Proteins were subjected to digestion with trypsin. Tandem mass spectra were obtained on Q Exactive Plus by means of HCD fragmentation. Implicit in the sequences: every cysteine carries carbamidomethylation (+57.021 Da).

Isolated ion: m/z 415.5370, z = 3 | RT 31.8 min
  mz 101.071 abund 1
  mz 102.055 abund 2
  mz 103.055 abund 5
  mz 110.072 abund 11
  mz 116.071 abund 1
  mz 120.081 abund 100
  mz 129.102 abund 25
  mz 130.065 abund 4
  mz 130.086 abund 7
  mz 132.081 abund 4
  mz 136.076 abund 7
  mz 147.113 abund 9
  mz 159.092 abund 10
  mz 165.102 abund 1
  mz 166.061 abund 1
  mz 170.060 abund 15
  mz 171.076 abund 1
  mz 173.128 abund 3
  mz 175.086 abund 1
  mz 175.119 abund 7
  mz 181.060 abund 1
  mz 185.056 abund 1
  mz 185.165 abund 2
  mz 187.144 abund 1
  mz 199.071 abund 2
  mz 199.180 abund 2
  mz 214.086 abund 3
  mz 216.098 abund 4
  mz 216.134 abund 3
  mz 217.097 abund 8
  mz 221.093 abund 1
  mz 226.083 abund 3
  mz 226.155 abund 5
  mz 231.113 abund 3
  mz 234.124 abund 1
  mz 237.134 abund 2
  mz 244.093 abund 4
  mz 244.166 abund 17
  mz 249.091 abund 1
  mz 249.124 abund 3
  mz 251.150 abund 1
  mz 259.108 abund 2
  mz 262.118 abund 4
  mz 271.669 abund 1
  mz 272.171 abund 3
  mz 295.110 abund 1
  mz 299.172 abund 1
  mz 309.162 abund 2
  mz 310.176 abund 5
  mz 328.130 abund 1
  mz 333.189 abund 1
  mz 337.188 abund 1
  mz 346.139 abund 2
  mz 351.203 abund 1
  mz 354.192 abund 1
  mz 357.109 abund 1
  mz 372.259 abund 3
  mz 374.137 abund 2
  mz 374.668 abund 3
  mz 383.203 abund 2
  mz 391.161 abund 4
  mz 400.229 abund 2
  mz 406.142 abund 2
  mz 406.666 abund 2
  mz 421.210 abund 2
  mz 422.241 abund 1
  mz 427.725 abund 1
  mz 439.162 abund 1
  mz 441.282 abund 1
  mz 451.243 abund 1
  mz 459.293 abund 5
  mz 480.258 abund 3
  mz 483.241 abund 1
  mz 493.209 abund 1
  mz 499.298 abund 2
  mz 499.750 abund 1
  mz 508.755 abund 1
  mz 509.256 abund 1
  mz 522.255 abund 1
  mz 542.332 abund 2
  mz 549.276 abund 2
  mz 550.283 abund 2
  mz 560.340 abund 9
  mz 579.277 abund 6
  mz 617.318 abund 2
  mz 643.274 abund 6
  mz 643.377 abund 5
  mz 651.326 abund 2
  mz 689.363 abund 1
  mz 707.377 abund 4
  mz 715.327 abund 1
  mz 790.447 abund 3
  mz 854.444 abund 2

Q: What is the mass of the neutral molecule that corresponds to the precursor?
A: 1243.589 Da, obtained as 3 × (m/z − 1.00728).

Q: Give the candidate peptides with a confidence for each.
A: FNEFM(+15.99)TSKPK 0.99

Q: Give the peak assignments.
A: 102.055 = immonium E; 120.081 = immonium F; 129.102 = y1-H2O+; 130.086 = y1-NH3+; 147.113 = y1+; 216.098 = internal-NE-CO; 216.134 = internal-SK; 221.093 = internal-M(+15.99)T-CO; 226.083 = internal-NE-H2O; 226.155 = y2-H2O+; 234.124 = a2+; 244.093 = internal-NE; 244.166 = y2+; 249.091 = internal-M(+15.99)T; 262.118 = b2+; 271.669 = y5-H2O++; 295.110 = internal-FM(+15.99); 354.192 = y6++; 372.259 = y3+; 374.137 = b3-NH3+; 391.161 = b3+; 427.725 = y7++; 441.282 = y4-H2O+; 459.293 = y4+; 483.241 = y8-H2O++; 542.332 = y5-H2O+; 560.340 = y5+; 643.377 = y6-CH4SO+; 689.363 = y6-H2O+; 707.377 = y6+; 790.447 = y7-CH4SO+; 854.444 = y7+

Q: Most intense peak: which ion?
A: m/z 120.081 is due to immonium F, that is, the immonium ion of phenylalanine.